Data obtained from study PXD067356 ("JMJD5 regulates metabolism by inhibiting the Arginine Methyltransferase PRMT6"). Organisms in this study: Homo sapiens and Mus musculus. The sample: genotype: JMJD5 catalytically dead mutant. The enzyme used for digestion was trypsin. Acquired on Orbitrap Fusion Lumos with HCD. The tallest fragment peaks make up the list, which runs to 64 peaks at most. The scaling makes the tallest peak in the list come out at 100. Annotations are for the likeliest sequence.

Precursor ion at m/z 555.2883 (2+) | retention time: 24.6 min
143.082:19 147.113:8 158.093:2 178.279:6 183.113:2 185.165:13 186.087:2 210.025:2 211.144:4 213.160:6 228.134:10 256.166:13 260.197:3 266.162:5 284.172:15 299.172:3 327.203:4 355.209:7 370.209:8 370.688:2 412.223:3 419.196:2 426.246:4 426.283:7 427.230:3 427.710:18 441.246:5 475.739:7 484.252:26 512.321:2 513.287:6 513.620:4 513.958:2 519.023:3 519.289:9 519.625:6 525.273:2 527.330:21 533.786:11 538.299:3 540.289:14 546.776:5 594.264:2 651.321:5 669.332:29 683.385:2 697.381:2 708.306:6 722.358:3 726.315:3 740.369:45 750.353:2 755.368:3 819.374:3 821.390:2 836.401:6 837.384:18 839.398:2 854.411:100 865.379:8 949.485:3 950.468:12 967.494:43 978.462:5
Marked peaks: y1 at 147.11 | y2 at 284.17 | y3 at 355.21 | y4 at 426.25 | y5 at 540.29 | y6 at 669.33 | y7 at 740.37 | y7++ at 370.69 | y8 at 854.41 | y8++ at 427.71 | y9 at 967.49 | y9++ at 484.25 | b1 at 143.08 | b2 at 256.17 | b3 at 370.21 | b4 at 441.25 | b7 at 755.37 | y2-H2O at 266.16 | y6-H2O at 651.32 | y7-H2O at 722.36 | y8-H2O at 836.40 | y8-NH3 at 837.38 | y8-NH3++ at 419.20 | y9-H2O at 949.49 | y9-NH3 at 950.47 | y9-NH3++ at 475.74 | precursor-NH3++ at 546.78 | int(NA-CO) at 158.09 | int(NA) at 186.09 | int(IN) at 228.13 | int(INA) at 299.17
Proposed peptide: (carb)-VINAENAAHK (confidence 0.75)